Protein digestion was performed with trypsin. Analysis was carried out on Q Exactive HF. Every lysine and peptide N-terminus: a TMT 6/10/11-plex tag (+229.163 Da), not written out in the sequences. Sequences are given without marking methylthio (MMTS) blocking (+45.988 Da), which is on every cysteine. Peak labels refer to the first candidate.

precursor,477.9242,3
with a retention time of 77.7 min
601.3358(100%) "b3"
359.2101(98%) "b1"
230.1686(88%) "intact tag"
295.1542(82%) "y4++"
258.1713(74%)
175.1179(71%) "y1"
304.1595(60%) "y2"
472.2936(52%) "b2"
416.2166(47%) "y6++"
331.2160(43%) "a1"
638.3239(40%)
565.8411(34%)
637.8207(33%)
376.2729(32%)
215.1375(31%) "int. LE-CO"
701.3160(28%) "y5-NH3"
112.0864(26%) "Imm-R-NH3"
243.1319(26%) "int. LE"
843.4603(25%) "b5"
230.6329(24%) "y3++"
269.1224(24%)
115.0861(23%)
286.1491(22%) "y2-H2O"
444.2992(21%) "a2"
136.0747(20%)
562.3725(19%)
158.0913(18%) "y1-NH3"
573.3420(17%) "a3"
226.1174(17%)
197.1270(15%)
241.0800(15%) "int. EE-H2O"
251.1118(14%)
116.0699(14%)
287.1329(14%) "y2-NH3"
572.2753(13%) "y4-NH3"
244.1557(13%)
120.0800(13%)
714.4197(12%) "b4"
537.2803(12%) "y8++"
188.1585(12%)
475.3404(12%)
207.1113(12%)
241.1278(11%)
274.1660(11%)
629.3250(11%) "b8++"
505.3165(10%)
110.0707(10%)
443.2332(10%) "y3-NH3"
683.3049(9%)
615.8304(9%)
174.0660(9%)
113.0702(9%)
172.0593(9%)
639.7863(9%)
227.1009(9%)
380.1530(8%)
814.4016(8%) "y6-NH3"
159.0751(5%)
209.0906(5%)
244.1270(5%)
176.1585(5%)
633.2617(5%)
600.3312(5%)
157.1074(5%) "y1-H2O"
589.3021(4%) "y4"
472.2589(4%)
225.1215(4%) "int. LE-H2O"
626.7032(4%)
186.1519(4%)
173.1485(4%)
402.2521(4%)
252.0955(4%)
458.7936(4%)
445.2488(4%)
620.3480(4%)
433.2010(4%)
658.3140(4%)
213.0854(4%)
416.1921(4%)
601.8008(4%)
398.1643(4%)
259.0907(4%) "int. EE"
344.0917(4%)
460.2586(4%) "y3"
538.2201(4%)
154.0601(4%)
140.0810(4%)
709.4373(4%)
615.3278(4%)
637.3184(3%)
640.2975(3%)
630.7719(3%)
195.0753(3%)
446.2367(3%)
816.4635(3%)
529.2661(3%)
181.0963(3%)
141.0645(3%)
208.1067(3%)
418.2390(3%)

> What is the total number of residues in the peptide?
Number of residues: 9.

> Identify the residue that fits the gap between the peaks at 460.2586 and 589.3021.
The observed gap, 129.0435, agrees with the residue mass of glutamate (E), 129.0426.

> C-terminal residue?
Arginine, R.

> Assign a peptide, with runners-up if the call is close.
ELEIEERER
Posterior probability: 99%

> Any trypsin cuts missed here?
1, located after R7.